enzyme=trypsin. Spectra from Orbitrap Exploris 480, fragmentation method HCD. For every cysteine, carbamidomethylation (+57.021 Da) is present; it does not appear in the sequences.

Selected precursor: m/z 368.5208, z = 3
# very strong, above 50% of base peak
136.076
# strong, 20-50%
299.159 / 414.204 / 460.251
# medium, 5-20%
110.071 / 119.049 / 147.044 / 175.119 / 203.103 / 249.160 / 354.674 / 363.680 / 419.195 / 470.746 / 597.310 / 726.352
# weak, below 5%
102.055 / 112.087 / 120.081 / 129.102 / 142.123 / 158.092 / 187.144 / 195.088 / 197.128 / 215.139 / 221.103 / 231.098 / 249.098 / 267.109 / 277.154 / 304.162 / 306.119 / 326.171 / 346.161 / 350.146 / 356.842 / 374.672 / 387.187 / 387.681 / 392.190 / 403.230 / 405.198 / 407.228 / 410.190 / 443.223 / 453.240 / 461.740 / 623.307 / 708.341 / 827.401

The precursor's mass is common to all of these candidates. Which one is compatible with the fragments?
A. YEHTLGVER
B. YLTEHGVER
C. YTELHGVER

Answer: B
Ion matches (b and y): 5 for A, 12 for B and 7 for C.

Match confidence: firm, 99%
Ions assigned: imm. E (102.055), imm. H (110.071), imm. R-NH3 (112.087), imm. Y (136.076), y1-NH3 (158.092), y1 (175.119), int LT-CO (187.144), int HG (195.088), int LT-H2O (197.128), int TE-CO (203.103), int LT (215.139), int TE (231.098), int EH-H2O (249.098), a2 (249.160), int EH (267.109), b2 (277.154), y5++ (299.159), y2 (304.162), y6-H2O++ (354.674), y6++ (363.680), y3 (403.230), y7-H2O++ (405.198), y7++ (414.204), y4-NH3 (443.223), y4 (460.251), y8-H2O++ (461.740), y8++ (470.746), y5 (597.310), y6-H2O (708.341), y6 (726.352), y7 (827.401)